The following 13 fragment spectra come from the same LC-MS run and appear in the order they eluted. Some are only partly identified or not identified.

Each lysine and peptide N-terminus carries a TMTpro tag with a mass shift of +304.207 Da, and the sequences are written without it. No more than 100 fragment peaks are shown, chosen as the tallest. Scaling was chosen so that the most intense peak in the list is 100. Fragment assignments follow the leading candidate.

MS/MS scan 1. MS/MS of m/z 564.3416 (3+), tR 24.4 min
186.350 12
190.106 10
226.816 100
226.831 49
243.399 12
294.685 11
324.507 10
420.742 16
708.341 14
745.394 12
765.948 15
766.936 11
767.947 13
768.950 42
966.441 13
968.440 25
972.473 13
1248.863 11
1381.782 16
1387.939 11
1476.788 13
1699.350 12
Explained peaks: nothing assigned
Ranking: no confident match

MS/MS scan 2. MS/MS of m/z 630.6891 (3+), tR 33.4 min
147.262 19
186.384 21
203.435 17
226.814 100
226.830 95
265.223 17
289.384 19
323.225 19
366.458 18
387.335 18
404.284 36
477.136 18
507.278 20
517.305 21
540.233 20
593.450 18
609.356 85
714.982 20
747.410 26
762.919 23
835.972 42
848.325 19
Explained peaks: nothing assigned
Ranking: no confident match

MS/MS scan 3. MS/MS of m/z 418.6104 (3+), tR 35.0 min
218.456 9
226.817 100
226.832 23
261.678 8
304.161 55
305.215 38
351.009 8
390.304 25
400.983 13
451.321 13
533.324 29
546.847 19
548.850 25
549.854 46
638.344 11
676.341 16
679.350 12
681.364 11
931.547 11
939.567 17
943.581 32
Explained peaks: nothing assigned
Ranking: none found

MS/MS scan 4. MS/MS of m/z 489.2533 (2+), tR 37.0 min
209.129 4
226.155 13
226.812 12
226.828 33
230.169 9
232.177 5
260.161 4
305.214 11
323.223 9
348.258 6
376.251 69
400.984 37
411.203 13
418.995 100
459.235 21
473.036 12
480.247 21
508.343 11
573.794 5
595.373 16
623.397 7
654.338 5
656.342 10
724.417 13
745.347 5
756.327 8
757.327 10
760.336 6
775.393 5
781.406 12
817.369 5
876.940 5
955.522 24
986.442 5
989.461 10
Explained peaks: nothing assigned
Ranking: no reliable match

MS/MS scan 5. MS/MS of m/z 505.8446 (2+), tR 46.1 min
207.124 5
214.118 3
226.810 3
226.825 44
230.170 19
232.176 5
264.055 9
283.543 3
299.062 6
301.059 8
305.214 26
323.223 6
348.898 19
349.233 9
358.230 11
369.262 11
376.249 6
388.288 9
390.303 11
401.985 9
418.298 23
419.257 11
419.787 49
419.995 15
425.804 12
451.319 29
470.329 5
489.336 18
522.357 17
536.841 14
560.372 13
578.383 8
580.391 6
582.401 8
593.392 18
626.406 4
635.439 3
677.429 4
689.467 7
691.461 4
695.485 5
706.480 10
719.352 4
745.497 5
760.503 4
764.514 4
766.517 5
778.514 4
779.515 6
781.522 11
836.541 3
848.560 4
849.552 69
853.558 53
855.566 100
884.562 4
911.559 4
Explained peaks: nothing assigned
Ranking: none found

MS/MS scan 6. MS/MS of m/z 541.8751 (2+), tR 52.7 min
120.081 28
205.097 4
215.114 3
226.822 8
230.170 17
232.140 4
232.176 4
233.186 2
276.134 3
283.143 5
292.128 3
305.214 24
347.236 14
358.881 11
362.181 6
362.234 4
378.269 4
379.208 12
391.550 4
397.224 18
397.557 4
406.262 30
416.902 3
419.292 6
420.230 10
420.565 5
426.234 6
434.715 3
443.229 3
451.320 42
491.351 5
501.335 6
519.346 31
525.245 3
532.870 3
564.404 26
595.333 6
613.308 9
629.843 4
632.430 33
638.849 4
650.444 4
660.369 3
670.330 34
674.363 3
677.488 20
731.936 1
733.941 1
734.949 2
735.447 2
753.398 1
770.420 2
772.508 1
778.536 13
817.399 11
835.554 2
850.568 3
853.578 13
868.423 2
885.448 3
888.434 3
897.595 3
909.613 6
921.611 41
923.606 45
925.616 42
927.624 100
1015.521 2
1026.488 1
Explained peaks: nothing assigned
Ranking: no reliable match

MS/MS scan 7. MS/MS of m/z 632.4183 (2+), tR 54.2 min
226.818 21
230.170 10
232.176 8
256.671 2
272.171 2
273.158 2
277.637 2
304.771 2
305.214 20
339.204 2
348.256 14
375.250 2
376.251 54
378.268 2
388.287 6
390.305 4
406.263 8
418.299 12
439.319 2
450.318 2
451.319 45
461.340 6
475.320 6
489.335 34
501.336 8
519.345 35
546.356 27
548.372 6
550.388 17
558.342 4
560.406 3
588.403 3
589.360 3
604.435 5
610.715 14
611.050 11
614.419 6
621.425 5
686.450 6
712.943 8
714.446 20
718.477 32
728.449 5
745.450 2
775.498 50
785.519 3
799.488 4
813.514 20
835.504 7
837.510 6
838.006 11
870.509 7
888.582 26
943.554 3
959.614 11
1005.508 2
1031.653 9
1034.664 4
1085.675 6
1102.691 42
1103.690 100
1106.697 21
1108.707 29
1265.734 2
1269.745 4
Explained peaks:
ion	m/z
y(1)	451.319
y(2)	550.388
y(3)	621.425
y(4)	718.477
y(5)	775.498
y(6)	888.582
b(1)	376.251
b(2)	489.335
b(3)	546.356
b(5)	714.446
b(6)	813.514
a(1)	348.256
a(2)	461.340
a(5)	686.450
a(6)	785.519
int. LGPA	339.204
intact tag	305.214
Ranking:
- ALGPAVK, probable
Calculated monoisotopic mass: 1262.8208 Da | Order not shown by the fragments: none

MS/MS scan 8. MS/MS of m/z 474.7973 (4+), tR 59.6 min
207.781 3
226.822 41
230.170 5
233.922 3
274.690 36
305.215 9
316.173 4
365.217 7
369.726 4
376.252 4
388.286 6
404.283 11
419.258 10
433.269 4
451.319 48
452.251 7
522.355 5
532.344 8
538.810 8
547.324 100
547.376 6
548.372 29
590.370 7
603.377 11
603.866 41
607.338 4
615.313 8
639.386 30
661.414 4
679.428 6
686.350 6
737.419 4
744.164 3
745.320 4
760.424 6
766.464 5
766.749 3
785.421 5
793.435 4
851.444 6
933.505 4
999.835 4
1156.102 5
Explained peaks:
ion	m/z
y(1)	451.319
y(2)	548.372
y(2)^2+	274.690
b(5)^2+	433.269
b(7)^2+	547.324
b(7)^3+	365.217
b(8)^2+	603.866
b(9)^2+	639.386
b(7)-17^2+	538.810
intact tag	305.215
Ranking:
- RPHLGIDLAAPK, probable
Calculated monoisotopic mass: 1895.1602 Da | Order not shown by the fragments: R1-G5, I6-D7

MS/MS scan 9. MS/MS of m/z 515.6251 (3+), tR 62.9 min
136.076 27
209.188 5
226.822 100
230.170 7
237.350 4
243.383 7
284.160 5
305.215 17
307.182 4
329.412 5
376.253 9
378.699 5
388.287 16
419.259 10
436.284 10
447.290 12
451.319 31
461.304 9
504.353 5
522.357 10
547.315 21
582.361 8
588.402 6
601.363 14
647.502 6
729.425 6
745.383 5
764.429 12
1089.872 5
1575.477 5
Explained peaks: nothing assigned
Ranking: unidentified

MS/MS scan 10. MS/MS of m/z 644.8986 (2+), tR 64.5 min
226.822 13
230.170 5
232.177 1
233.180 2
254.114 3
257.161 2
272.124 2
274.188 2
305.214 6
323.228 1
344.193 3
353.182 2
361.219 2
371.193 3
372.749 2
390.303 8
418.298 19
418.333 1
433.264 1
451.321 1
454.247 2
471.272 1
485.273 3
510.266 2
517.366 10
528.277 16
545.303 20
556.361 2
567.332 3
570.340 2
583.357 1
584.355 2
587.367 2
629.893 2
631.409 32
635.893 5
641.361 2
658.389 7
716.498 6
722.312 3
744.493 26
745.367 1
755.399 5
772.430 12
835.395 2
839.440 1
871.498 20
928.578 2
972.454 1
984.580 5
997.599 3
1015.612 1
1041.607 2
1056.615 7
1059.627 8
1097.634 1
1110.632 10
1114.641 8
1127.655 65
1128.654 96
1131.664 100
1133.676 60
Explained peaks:
ion	m/z
y(2)	274.188
y(3)	361.219
y(5)	545.303
y(6)	658.389
y(7)	772.430
y(8)	871.498
b(1)	418.298
b(2)	517.366
b(3)	631.409
b(4)	744.493
b(6)	928.578
b(7)	1015.612
y(2)-17	257.161
y(3)-17	344.193
y(5)-17	528.277
y(6)-17	641.361
y(7)-17	755.399
b(7)-18	997.599
a(1)	390.303
a(4)	716.498
precursor-18^2+	635.893
int. PSS-18	254.114
int. PSS	272.124
int. PSSV	371.193
intact tag	305.214
Ranking:
- LVNIPSSVR, probable
- IVNIPSSVR, outside chance
Mass alone cannot separate the I and L versions.
Calculated monoisotopic mass: 1287.7835 Da | Order not shown by the fragments: P5-S6, V8-R9

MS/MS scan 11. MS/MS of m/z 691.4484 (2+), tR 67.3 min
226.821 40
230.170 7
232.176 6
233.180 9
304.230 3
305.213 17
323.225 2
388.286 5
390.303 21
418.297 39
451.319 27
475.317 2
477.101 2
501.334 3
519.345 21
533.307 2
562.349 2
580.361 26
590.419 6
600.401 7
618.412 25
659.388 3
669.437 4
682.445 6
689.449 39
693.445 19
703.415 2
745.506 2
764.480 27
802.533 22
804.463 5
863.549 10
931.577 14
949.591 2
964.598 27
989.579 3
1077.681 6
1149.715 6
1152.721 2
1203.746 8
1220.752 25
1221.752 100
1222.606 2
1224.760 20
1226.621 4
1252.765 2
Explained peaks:
ion	m/z
y(1)	451.319
y(2)	580.361
y(3)	693.445
y(4)	764.480
y(5)	863.549
y(6)	964.598
b(1)	418.297
b(2)	519.345
b(3)	618.412
b(4)	689.449
b(5)	802.533
b(6)	931.577
y(2)-18	562.349
b(2)-18	501.334
b(3)-18	600.401
a(1)	390.303
a(3)	590.419
precursor-18^2+	682.445
intact tag	305.213
Ranking:
- ITVAIEK, secure
Calculated monoisotopic mass: 1380.8837 Da | Order not shown by the fragments: none

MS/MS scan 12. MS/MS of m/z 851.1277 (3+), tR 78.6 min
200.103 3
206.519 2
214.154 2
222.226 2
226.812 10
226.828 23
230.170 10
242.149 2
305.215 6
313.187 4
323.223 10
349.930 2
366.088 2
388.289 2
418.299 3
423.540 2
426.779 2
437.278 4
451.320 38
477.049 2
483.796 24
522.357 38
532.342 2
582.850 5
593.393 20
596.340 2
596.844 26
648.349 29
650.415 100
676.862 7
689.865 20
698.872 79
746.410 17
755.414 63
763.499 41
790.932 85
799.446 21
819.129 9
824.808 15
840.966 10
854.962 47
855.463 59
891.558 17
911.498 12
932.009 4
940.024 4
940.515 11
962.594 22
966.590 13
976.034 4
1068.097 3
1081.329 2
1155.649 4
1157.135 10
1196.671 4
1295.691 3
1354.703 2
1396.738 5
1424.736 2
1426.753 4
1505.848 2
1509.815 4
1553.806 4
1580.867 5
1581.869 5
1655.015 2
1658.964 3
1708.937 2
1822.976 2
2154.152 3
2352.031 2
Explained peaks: nothing assigned
Ranking: unassigned

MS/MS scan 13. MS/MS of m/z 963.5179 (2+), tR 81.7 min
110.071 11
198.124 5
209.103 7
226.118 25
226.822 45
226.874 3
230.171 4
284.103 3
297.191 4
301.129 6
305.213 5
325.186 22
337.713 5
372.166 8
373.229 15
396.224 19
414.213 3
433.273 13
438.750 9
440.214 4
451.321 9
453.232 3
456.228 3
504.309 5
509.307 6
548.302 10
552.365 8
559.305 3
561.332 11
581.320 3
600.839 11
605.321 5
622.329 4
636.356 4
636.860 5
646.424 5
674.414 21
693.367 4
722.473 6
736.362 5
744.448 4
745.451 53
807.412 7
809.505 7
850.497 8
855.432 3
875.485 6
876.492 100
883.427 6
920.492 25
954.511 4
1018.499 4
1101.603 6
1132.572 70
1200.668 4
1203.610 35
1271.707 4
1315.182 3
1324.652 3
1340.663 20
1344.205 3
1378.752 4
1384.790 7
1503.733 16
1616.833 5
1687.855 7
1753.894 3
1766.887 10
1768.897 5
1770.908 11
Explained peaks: nothing assigned
Ranking: unassigned

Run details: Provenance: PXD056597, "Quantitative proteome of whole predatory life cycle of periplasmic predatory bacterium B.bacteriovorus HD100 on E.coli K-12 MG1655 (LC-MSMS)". Sample species: Bdellovibrio bacteriovorus HD100. Sample conditions: strain: HD100 and K-12 MG1655; material: cell pellet; genotype: wild type; medium: Ca/HEPES buffer. The protein sample was treated with trypsin for digestion. Instrument for these spectra: Orbitrap Fusion Lumos.